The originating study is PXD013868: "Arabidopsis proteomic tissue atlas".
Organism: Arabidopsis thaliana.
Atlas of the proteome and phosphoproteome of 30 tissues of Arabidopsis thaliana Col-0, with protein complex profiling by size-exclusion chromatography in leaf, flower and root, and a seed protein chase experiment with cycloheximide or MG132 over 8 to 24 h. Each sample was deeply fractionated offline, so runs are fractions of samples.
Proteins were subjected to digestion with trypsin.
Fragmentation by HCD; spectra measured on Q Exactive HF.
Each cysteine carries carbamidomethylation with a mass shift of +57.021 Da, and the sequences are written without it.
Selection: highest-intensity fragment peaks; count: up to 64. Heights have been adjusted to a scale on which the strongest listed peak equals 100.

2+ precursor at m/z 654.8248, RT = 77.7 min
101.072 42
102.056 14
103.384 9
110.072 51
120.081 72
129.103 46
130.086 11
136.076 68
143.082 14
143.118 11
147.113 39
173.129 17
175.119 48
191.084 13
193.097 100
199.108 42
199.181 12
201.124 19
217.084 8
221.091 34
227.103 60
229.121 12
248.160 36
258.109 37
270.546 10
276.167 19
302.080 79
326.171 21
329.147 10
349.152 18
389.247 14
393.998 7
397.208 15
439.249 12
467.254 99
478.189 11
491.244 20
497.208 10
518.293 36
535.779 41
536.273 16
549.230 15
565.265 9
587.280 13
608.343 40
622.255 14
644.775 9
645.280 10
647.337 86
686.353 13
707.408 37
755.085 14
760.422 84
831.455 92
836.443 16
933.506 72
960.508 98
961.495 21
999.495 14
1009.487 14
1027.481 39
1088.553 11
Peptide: GYQEAIEEITR
Match probability: 0.99
Cleavages seen: 9 of 10
Peak assignments:
193.097 → a2
960.508 → y8
831.455 → y7
647.337 → y5
760.422 → y6
136.076 → imm Y
175.119 → y1
101.072 → imm Q
535.779 → y9-H2O^2+
258.109 → QE internal
518.293 → y4
221.091 → b2
276.167 → y2
349.152 → b3
536.273 → y9-NH3^2+
549.230 → b5
389.247 → y3
102.056 → imm E
478.189 → b4
1088.553 → y9
329.147 → QEA internal
645.280 → b6-NH3